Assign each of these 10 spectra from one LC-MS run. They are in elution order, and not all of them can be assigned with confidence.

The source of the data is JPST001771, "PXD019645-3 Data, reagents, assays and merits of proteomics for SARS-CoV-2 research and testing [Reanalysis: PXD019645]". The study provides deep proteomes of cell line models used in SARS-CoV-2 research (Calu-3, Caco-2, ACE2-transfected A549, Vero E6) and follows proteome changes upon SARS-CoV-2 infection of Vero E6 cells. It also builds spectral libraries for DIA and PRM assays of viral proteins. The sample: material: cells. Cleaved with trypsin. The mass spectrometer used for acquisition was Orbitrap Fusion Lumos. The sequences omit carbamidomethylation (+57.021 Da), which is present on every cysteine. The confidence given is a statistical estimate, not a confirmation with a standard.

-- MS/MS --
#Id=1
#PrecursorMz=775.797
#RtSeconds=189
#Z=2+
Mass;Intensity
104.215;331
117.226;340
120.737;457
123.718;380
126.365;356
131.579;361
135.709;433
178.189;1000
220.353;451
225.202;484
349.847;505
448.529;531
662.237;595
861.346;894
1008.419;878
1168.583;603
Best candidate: GGCMHFHCTQCR
Confidence: 60%
Explained peaks: 861.346: y6 | 1008.419: y7

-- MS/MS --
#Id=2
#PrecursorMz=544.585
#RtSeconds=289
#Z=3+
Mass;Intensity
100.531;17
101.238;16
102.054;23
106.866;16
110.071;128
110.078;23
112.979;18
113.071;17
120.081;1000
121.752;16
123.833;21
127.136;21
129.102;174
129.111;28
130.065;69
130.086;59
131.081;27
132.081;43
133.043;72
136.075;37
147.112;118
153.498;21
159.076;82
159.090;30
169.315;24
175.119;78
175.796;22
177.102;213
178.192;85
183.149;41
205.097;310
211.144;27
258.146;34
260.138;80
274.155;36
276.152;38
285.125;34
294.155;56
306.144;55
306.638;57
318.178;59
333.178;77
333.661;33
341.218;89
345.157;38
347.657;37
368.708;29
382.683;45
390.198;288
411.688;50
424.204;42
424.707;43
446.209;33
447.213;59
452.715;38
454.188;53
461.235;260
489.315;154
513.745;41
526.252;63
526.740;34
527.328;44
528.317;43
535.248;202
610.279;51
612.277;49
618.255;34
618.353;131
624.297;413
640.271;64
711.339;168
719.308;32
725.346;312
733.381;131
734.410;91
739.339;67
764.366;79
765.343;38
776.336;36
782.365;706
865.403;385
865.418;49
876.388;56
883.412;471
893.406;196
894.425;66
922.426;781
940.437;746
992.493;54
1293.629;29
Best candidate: GVHCWVCDESVRK
Confidence: 90%
Explained peaks: 893.406: y7 | 129.102: a2 | 711.339: a6 | 489.315: y4 | 618.353: y5 | 733.381: y6 | 110.071: imm(H) | 147.112: y1 | 133.043: imm(C(cam)) | 739.339: b6 | 640.271: b5 | 130.086: y1-NH3 | 447.213: y7++ | 294.155: b3 | 876.388: y7-NH3 | 992.493: y8 | 454.188: b4 | 159.090: imm(W) | 102.054: imm(E)

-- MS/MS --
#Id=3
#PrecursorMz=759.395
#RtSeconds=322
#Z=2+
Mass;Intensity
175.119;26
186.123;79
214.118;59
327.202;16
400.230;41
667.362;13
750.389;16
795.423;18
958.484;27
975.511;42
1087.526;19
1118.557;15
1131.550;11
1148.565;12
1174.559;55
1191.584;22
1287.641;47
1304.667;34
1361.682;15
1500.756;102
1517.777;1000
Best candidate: NVLSEYQQRPQR
Confidence: 90%
Explained peaks: 1517.777: p | 186.123: a2 | 214.118: b2 | 1174.559: y9-NH3 | 1287.641: y10-NH3 | 975.511: y7 | 400.230: y3 | 1304.667: y10 | 958.484: y7-NH3 | 175.119: y1 | 1191.584: y9 | 1087.526: y8-NH3 | 795.423: y6-NH3 | 327.202: b3 | 750.389: p-H2O++ | 1118.557: b9 | 667.362: y5-NH3

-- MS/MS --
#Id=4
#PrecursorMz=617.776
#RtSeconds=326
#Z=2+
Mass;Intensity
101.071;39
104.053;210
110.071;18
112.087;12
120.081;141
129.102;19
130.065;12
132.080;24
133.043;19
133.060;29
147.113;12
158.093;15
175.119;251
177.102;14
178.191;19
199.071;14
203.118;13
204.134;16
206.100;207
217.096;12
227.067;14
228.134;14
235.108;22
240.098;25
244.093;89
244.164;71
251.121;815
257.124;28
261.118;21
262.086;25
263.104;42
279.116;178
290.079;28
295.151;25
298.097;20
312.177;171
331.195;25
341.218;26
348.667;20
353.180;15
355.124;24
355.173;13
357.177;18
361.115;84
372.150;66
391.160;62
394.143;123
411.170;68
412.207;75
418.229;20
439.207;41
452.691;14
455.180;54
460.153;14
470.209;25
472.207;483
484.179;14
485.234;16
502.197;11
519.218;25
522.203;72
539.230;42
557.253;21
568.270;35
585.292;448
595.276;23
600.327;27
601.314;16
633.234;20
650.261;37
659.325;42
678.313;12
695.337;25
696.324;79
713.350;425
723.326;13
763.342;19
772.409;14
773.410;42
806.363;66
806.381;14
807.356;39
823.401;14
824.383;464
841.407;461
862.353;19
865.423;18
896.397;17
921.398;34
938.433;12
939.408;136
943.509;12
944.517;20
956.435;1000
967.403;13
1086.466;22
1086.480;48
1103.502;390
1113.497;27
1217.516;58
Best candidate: MFDQQICHR
Confidence: 99%
Explained peaks: 956.435: y7 | 251.121: a2 | 472.207: y3 | 824.383: y6-NH3 | 841.407: y6 | 585.292: y4 | 713.350: y5 | 1103.502: y8 | 175.119: y1 | 104.053: imm(M) | 279.116: b2 | 312.177: y2 | 120.081: imm(F) | 939.408: y7-NH3 | 394.143: b3 | 244.093: DQ internal | 696.324: y5-NH3 | 522.203: b4 | 372.150: DQQ internal | 391.160: FDQ internal | 455.180: y3-NH3 | 1086.480: y8-NH3 | 263.104: FD internal | 101.071: imm(Q) | 650.261: b5 | 568.270: y4-NH3 | 257.124: QQ internal | 519.218: FDQQ internal | 470.209: y7-NH3++ | 295.151: y2-NH3 | 235.108: FD-CO internal | 633.234: b5-NH3 | 348.667: y5-NH3++ | 298.097: CH internal | 133.043: imm(C(cam)) | 763.342: b6 | 110.071: imm(H) | 357.177: y5++ | 485.234: DQQI internal | 158.093: y1-NH3 | 112.087: imm(R-NH3)

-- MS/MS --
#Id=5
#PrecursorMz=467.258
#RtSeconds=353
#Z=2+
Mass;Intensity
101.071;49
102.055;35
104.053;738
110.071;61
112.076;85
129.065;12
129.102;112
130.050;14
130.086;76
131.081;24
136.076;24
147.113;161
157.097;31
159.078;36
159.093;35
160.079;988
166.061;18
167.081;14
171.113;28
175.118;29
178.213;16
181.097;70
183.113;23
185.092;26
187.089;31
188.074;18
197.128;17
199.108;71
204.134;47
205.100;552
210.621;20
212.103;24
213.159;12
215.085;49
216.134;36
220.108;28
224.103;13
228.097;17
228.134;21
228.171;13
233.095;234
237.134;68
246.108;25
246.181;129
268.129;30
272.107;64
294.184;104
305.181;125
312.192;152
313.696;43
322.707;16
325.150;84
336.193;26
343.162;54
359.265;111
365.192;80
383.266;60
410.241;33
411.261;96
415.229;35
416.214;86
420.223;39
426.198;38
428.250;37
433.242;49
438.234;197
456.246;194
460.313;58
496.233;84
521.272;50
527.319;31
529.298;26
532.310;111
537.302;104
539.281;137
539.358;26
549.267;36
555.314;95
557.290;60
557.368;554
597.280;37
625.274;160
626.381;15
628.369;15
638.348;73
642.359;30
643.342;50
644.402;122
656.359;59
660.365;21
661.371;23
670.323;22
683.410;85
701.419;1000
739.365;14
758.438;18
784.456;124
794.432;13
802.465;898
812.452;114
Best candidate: MTGSPTLVK
Confidence: 99%
Explained peaks: 701.419: y7 | 802.465: y8 | 104.053: imm(M) | 557.368: y5 | 205.100: a2 | 233.095: b2 | 147.113: y1 | 312.192: PTL internal | 246.181: y2 | 784.456: y8-H2O | 644.402: y6 | 129.102: y1-H2O | 359.265: y3 | 294.184: PTL-H2O internal | 411.261: PTLV internal | 683.410: y7-H2O | 130.086: y1-NH3 | 199.108: PT internal | 181.097: PT-H2O internal | 272.107: b3-H2O | 460.313: y4 | 343.162: TGSP internal | 215.085: b2-H2O | 313.696: y6-H2O++ | 157.097: SP-CO internal | 171.113: PT-CO internal | 185.092: SP internal | 539.358: y5-H2O | 246.108: TGS internal | 670.323: b7-H2O | 228.097: TGS-H2O internal | 626.381: y6-H2O | 167.081: SP-H2O internal | 228.171: y2-H2O | 213.159: LV internal
Probable second peptide in the scan: VHGAMELQVQTGK (3+, m/z 466.58): 204.134: y2 | 237.134: b2 | 305.181: y3 | 365.192: b4 | 433.242: y4 | 496.233: b5 | 532.310: y5 | 625.274: b6 | 660.365: y6

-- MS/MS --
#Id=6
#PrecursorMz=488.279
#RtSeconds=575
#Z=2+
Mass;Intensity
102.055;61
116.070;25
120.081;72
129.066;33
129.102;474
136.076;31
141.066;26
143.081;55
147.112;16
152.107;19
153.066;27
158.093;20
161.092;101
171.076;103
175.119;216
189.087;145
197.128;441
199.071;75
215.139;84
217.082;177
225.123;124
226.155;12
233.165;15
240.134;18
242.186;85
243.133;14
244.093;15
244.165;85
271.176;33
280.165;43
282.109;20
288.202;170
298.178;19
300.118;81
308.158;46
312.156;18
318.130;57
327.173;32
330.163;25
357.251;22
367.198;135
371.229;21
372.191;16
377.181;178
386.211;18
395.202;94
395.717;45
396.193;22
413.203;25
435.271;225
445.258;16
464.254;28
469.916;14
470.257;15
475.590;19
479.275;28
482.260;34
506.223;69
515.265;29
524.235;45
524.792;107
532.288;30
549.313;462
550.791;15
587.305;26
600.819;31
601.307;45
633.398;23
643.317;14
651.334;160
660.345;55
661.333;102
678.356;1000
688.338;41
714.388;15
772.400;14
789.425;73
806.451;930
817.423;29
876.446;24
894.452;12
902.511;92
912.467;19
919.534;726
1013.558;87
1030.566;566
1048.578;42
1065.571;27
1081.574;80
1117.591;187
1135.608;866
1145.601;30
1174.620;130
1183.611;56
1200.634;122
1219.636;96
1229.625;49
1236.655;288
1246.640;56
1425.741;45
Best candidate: QDVYLLPK
Confidence: 90%
Explained peaks: 129.102: y1-H2O | 244.165: y2 | 506.223: b4 | 136.076: imm(Y) | 479.275: p-H2O++ | 633.398: y5 | 357.251: y3 | 147.112: y1 | 244.093: b2 | 714.388: b6-H2O | 226.155: y2-H2O

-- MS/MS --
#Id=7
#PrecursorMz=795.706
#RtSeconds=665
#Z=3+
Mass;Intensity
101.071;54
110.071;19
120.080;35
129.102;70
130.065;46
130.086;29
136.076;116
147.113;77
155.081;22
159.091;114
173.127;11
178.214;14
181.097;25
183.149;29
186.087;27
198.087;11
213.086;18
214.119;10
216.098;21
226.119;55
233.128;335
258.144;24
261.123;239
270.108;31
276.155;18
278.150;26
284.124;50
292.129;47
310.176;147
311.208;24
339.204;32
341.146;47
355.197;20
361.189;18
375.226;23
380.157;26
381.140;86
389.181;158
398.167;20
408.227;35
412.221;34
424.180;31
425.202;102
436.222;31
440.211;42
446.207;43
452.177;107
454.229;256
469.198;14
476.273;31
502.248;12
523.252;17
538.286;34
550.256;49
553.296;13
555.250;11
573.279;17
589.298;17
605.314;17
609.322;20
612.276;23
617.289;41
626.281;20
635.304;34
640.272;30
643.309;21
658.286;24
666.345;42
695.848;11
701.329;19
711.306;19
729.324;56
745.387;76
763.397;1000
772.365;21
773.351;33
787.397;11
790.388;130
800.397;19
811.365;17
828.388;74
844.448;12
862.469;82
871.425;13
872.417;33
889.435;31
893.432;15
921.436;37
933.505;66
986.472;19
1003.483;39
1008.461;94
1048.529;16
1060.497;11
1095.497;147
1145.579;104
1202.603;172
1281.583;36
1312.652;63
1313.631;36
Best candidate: QDKAEAFVNTWSSMGQETVEK
Confidence: 99%
Explained peaks: 1095.497: y10 | 159.091: imm(W) | 1008.461: y9 | 147.113: y1 | 129.102: y1-H2O | 101.071: a1 | 1003.483: b9 | 921.436: y8 | 1281.583: y11 | 120.080: imm(F) | 872.417: b8-NH3 | 773.351: b7-NH3 | 436.222: b8-H2O++ | 889.435: b8 | 476.273: y4 | 130.086: y1-NH3 | 258.144: y2-H2O | 375.226: y3 | 216.098: a2 | 643.309: b6 | 772.365: b7-H2O | 626.281: b6-NH3 | 986.472: b9-NH3 | 276.155: y2 | 605.314: y5 | 871.425: b8-H2O | 502.248: b9++ | 555.250: b5-NH3

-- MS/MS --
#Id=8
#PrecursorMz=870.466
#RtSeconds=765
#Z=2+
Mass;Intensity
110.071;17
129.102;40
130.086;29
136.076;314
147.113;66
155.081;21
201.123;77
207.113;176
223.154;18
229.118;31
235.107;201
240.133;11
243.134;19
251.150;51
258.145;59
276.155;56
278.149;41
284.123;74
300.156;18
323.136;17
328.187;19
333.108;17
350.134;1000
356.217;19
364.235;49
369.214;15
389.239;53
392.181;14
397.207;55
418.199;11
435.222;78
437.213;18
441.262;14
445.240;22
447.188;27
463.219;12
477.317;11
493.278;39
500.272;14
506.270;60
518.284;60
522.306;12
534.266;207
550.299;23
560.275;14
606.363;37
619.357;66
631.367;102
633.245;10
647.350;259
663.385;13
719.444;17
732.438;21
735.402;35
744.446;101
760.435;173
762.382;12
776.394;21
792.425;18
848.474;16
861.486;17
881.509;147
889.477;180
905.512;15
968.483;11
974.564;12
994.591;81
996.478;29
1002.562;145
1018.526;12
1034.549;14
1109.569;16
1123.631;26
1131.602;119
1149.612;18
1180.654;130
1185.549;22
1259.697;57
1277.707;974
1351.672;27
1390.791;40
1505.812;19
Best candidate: YADLPGELHIIELEK
Confidence: 99%
Explained peaks: 350.134: b3 | 1277.707: y11 | 136.076: imm(Y) | 647.350: PGELHI internal | 534.266: PGELH internal | 235.107: b2 | 207.113: a2 | 881.509: y7 | 1180.654: y10 | 631.367: y5 | 744.446: y6 | 994.591: y8 | 435.222: a4 | 201.123: DL-CO internal | 284.123: PGE internal | 147.113: y1 | 518.284: y4 | 258.145: y2-H2O | 1259.697: y11-H2O | 276.155: y2 | 397.207: ADLP internal | 389.239: y3 | 251.150: LH internal | 364.235: LHI internal | 1390.791: y12 | 129.102: y1-H2O | 493.278: ELHI internal | 229.118: DL internal | 130.086: y1-NH3 | 996.478: b9 | 1351.672: b12 | 1123.631: y9 | 155.081: PG internal | 1505.812: y13 | 356.217: IIE internal | 243.134: EL internal | 300.156: ADL internal | 437.213: GELH internal | 223.154: LH-CO internal | 110.071: imm(H) | 1109.569: b10 | 500.272: y4-H2O | 441.262: y7++ | 560.275: b5 | 463.219: b4 | 477.317: LHII internal | 968.483: a9

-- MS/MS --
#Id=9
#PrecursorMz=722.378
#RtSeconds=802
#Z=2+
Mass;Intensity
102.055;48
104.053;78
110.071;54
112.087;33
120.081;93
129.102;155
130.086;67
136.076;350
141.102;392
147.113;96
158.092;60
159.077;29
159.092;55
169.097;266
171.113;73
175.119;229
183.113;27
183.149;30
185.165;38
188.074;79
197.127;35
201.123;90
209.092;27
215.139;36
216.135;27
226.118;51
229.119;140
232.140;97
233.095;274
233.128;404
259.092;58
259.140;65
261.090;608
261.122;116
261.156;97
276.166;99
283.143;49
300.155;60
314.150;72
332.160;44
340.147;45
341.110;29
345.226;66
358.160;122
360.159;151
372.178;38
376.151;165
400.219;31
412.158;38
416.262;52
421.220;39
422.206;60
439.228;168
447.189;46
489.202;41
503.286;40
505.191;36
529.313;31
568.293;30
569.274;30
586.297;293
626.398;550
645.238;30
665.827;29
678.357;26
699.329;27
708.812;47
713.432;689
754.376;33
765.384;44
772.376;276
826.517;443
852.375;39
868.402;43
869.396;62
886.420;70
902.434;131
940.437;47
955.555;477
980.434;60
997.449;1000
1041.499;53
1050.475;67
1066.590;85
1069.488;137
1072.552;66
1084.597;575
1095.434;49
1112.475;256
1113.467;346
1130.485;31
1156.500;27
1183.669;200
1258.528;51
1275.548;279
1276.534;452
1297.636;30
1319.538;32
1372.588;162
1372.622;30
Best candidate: MEVEELSPLALGR
Confidence: 99%
Explained peaks: 713.432: y7 | 261.090: b2 | 1084.597: y10 | 626.398: y6 | 955.555: y9 | 826.517: y8 | 233.095: a2 | 175.119: y1 | 1183.669: y11 | 360.159: b3 | 358.160: EVE internal | 232.140: y2 | 1066.590: y10-H2O | 104.053: imm(M) | 345.226: y3 | 158.092: y1-NH3 | 416.262: y4 | 102.055: imm(E) | 340.147: EVE-H2O internal | 332.160: a3 | 489.202: b4 | 372.178: EEL internal | 112.087: imm(R-NH3)

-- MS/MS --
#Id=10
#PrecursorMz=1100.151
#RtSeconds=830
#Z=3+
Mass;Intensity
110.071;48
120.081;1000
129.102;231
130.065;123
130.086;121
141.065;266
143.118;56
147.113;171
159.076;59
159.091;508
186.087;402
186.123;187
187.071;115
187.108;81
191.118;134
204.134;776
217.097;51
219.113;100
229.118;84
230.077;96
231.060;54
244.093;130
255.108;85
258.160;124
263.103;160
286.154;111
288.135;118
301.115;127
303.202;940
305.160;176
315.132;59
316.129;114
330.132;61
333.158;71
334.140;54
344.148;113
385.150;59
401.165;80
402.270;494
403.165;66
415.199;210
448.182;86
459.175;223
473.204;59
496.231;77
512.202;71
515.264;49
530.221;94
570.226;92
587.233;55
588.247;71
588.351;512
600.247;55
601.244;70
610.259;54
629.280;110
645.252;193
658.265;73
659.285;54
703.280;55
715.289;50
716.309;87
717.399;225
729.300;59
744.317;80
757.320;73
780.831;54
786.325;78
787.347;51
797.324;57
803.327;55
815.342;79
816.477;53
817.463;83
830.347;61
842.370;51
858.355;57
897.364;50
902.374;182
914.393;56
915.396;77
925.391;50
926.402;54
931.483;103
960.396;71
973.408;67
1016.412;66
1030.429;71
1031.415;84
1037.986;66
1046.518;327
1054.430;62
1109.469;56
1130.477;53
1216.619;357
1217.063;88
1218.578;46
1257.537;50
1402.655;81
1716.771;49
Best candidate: GGAFDGTM(ox)NGPFGHGYGEGAGEGIDDVEWVVGK
Confidence: 90%
Explained peaks: 120.081: imm(F) | 303.202: y3 | 204.134: y2 | 588.351: y5 | 159.091: imm(W) | 402.270: y4 | 186.087: b3 | 1216.619: y11 | 1046.518: y9 | 141.065: GT-H2O internal | 129.102: y1-H2O | 717.399: y6 | 459.175: DDVE internal | 415.199: VEW internal | 186.123: y2-H2O | 305.160: a4 | 147.113: y1 | 263.103: FD internal | 191.118: AF-CO internal | 244.093: GEG internal | 258.160: WV-CO internal | 130.086: y1-NH3 | 288.135: EW-CO internal | 187.071: GE internal | 316.129: EW internal | 344.148: IDD internal | 286.154: WV internal | 931.483: y8 | 219.113: AF internal | 530.221: DVEW internal | 448.182: b5 | 229.118: ID internal | 187.108: y2-NH3 | 401.165: GIDD internal | 496.231: PFGHG internal | 333.158: b4 | 588.247: b7-H2O | 330.132: DDV internal | 315.132: GEGA internal | 159.076: GT internal | 803.327: b9-CH4SO | 334.140: AFD internal | 231.060: DD internal | 110.071: imm(H)